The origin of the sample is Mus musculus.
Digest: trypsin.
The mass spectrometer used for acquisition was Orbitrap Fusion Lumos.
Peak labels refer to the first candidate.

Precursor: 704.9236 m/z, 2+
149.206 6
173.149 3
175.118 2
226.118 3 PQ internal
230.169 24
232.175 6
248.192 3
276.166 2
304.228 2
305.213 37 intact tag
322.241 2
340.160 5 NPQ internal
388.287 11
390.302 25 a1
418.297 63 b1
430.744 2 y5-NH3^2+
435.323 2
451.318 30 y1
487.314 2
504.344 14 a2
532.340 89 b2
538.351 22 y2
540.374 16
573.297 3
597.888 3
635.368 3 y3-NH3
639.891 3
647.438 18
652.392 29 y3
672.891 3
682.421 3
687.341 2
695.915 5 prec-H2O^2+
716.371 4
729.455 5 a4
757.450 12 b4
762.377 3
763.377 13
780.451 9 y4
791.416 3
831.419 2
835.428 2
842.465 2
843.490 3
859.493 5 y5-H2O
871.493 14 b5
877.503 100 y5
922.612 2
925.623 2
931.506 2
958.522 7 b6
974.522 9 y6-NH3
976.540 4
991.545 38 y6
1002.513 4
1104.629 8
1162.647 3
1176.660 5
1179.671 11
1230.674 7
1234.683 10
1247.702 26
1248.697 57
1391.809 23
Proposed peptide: [+304.2071]-LNPQNSK[+304.2071]
Certainty: 99%
PTMs: a TMTpro tag on the N-terminus and a TMTpro tag on K7
Elemental formula: C49[13C]14H107N13[15N]4O18
Calculated monoisotopic mass: 1407.8331 Da
Mass error: -0.3 ppm
Explained intensity: 63%
Measured neutral mass: 1407.833 Da